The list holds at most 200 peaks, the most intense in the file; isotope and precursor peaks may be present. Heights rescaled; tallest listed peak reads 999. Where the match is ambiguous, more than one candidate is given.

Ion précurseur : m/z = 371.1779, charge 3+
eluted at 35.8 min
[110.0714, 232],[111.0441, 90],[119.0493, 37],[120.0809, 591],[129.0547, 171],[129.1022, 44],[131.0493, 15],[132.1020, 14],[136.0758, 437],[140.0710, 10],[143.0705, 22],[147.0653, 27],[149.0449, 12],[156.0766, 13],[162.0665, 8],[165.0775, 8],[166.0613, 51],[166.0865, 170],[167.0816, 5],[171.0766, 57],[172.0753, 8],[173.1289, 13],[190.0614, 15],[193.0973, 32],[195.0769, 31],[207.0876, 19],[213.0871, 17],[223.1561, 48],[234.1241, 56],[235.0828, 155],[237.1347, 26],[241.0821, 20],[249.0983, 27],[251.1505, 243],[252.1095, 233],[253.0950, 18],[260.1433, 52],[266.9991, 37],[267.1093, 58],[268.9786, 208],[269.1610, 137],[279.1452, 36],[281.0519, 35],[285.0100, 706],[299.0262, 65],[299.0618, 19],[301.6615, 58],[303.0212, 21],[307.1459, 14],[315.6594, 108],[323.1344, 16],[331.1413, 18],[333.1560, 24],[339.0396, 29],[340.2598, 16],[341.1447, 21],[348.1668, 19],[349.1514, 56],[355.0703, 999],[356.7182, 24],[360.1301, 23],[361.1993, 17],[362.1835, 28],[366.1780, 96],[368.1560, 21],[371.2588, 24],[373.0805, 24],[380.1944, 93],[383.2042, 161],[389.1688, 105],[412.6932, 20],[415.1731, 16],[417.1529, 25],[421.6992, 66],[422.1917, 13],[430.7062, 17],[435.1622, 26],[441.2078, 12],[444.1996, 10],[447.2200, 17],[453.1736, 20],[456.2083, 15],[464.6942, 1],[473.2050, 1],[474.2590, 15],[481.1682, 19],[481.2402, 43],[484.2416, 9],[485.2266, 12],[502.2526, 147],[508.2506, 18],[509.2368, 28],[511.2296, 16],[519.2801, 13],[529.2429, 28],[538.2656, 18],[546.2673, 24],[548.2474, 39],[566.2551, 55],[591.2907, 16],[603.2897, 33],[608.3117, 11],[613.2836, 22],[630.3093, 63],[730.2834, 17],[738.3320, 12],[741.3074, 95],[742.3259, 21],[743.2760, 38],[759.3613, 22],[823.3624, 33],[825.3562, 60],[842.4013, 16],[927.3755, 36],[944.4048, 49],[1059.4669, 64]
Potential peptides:
1. IHEEGYNHL, probability 0.99
Monoisotopic mass: 1110.5094 Da
Error: +2.2 ppm
Matched intensity: 24%
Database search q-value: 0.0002
Protein: Macrophage-expressed gene 1 protein (MPEG1, Q2M385)
Taxon: Homo sapiens
Neutral mass: 1110.512 Da
Residues the ladder does not order: I1-H2
Ions assigned:
| m/z | ion |
|---|---|
| 132.1020 | y1 |
| 269.1610 | y2 |
| 383.2042 | y3 |
| 546.2673 | y4 |
| 603.2897 | y5 |
| 251.1505 | b2 |
| 380.1944 | b3 |
| 509.2368 | b4 |
| 566.2551 | b5 |
| 366.1780 | y3-NH3 |
| 529.2429 | y4-NH3 |
| 362.1835 | b3-H2O |
| 548.2474 | b5-H2O |
| 825.3562 | b7-H2O |
| 223.1561 | a2 |
| 481.2402 | a4 |
| 538.2656 | a5 |
| 415.1731 | int YNH |
| 453.1736 | int HEEG |
| 110.0714 | imm H |
| 136.0758 | imm Y |

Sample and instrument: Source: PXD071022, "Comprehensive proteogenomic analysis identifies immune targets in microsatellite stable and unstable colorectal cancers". Species of origin: Homo sapiens. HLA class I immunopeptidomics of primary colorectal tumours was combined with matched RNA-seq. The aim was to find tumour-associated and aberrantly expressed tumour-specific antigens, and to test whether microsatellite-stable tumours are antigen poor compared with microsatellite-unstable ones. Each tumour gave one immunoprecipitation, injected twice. Which protease was used? None; the peptides were measured undigested. The instrument in this experiment was Orbitrap Ascend.